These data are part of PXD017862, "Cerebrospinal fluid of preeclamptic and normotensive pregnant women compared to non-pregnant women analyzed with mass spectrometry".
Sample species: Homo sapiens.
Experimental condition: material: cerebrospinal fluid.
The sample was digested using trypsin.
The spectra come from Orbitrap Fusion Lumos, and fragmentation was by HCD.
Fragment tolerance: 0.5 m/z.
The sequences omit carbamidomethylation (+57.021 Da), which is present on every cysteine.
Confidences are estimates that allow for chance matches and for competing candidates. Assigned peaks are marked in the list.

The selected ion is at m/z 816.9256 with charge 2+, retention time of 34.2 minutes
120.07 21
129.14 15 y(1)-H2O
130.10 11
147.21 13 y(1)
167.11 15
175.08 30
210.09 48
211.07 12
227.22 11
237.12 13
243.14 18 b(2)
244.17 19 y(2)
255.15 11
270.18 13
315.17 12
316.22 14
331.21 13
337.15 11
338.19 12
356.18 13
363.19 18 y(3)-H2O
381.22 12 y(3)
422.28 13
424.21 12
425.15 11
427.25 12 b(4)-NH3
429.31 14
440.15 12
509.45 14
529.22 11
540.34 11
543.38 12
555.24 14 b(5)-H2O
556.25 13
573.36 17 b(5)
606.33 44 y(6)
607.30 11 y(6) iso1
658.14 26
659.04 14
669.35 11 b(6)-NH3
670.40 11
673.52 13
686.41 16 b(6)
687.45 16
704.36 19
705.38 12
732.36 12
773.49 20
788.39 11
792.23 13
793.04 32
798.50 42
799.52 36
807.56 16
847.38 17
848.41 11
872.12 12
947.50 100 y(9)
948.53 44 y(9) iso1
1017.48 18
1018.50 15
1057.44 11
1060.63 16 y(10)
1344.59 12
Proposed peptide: LENSEIPMIPGAHPK
Estimated probability: 0.99
Alternatives: none close
Theoretical neutral mass: 1631.8341 Da
Share of listed intensity explained: 33%
Bond coverage: 7 of 14
Precursor neutral mass: 1631.837 Da
Termini: one end was not made by the enzyme